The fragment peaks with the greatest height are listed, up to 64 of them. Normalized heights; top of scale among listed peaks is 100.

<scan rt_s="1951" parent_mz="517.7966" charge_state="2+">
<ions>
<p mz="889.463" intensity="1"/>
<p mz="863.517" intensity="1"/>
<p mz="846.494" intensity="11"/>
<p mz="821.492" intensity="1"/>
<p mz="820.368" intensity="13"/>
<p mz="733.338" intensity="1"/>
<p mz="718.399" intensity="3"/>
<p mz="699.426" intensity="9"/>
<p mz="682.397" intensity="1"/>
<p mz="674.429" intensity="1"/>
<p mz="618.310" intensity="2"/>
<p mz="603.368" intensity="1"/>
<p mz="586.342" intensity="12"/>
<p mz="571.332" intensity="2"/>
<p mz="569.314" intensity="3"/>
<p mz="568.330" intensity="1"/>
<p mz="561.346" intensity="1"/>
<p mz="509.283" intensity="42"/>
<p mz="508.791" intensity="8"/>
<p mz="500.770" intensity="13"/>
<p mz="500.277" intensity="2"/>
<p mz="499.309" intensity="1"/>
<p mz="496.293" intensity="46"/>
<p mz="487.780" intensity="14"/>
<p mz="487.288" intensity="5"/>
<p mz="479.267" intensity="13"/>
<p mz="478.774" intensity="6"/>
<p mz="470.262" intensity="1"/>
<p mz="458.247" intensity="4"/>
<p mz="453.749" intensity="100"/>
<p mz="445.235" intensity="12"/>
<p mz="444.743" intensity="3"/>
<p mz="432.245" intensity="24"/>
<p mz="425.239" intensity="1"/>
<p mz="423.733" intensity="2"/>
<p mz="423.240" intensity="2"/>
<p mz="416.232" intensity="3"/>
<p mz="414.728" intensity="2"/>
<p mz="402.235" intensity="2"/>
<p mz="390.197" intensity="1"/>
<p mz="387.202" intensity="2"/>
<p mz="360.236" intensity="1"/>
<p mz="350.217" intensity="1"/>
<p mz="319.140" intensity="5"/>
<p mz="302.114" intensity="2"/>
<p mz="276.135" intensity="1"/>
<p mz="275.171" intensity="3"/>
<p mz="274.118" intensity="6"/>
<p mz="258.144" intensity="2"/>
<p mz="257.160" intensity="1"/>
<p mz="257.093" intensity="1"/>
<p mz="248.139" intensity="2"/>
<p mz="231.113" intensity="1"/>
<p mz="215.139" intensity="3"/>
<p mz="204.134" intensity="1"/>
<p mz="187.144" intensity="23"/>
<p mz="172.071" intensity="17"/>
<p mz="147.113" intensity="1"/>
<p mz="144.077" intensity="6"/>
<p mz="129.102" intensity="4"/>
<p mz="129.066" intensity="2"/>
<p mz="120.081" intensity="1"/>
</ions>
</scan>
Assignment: [+43.0058]-QFLSRRGK (very likely, 90%)
Mass error: +0.5 ppm
Explained intensity: 28%
Cleavages seen: 6 of 7
Measured neutral mass: 1033.579 Da
Order not fixed by the main ion series: S4-R5
Identified fragments:
120.081,imm F
129.102,y1-H2O
144.077,a1
147.113,y1
172.071,b1
204.134,y2
302.114,b2-NH3
319.140,b2
350.217,y6-NH3++
360.236,y3
416.232,b6++
444.743,b7++
499.309,y4-NH3
508.791,precursor-H2O++
509.283,precursor-NH3++
586.342,y5-NH3
603.368,y5
699.426,y6-NH3
846.494,y7-NH3
863.517,y7

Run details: Enzyme used for proteolysis: trypsin. Fragmentation was carried out by HCD, with Orbitrap Exploris 480 as the instrument.